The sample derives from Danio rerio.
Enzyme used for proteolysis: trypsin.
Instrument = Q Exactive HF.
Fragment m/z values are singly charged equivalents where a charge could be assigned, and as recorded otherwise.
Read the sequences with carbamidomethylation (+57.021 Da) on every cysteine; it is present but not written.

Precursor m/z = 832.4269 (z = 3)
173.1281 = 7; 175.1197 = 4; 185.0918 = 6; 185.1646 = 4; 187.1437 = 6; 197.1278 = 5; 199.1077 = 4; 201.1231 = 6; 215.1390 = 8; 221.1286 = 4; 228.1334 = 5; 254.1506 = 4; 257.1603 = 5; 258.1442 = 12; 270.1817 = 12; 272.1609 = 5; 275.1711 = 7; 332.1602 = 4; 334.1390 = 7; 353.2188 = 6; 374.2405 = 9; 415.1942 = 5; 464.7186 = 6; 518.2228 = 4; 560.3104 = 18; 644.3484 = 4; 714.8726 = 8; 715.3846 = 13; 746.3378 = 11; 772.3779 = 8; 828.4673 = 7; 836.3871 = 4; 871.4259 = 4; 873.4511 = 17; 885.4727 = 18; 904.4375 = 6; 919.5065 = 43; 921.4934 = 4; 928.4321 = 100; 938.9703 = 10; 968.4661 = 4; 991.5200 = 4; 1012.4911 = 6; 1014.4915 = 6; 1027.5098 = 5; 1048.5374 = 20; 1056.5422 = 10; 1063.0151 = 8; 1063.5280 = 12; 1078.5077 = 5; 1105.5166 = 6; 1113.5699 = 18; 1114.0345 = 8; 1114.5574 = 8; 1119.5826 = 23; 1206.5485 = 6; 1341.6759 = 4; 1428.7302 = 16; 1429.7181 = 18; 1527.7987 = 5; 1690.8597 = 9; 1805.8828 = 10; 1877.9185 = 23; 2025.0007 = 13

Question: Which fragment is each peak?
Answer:
275.1711	y2 +QK
374.2405	y3 +V
560.3104	y4 +W
919.5065	y7 +PYV
1056.5422	y8 +H
1113.5699	y9 +G
1341.6759	y11 +DL
1428.7302	y12 +S
714.8726	y12++
1527.7987	y13 +V
1690.8597	y14 +Y
1805.8828	y15 +D
938.9703	y16++ +A
1012.4911	y17++ +F
1063.0151	y18++ +T
270.1817	b3 +VGI
968.4661	b9
257.1603	y2-H2O
258.1442	y2-NH3
353.2188	b4-H2O
254.1506	internal GIT-H2O
272.1609	internal GIT
334.1390	internal FAD

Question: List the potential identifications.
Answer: VGITTFADYVSDLGHPYVWVQK
ID confidence: 0.99

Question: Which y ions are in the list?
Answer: y2, y3, y4, y7, y8, y9, y11, y12, y13, y14, y15, y16, y17 and y18.

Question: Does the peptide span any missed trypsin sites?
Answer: No, none.

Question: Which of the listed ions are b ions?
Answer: b3 and b9.

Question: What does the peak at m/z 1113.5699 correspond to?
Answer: m/z 1113.5699 represents y9, namely the last 9 residues (GHPYVWVQK), charge 1+.